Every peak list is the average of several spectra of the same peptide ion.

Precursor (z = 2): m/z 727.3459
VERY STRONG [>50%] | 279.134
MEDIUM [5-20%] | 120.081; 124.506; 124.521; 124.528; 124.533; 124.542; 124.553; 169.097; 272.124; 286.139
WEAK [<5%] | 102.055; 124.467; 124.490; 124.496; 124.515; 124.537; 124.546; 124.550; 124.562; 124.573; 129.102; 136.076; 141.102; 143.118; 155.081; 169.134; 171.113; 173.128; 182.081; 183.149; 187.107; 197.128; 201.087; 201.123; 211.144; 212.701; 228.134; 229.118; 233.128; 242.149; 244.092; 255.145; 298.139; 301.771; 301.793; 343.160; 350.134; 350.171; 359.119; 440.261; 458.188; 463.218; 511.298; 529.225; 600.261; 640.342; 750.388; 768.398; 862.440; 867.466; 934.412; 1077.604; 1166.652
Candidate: LSFDINEDVAAPY 99%
Modifications: none | Protein's organism: Escherichia coli | Order taken from the database: L1-S2, F3-D4, I5-D8, V9-A10
Peak identities: y1 +Y = 182.08, y2 +P = 279.13, y3 +A = 350.17, b2 +LS = 201.12, b4 +FD = 463.22, b8 = 934.41, a2 = 173.13, int(AP-28) = 141.10, int(VA-28) = 143.12, int(AP) = 169.10, int(VA) = 171.11, int(IN) = 228.13, int(DI) = 229.12, int(VAA) = 242.15, int(NE) = 244.09, int(DVA) = 286.14, int(DIN) = 343.16, int(SFD) = 350.13, int(NED) = 359.12, int(NEDV) = 458.19, immonium E = 102.06, immonium F = 120.08, immonium Y = 136.08

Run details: Derived from Escherichia coli. MS2 fragmentation method: HCD.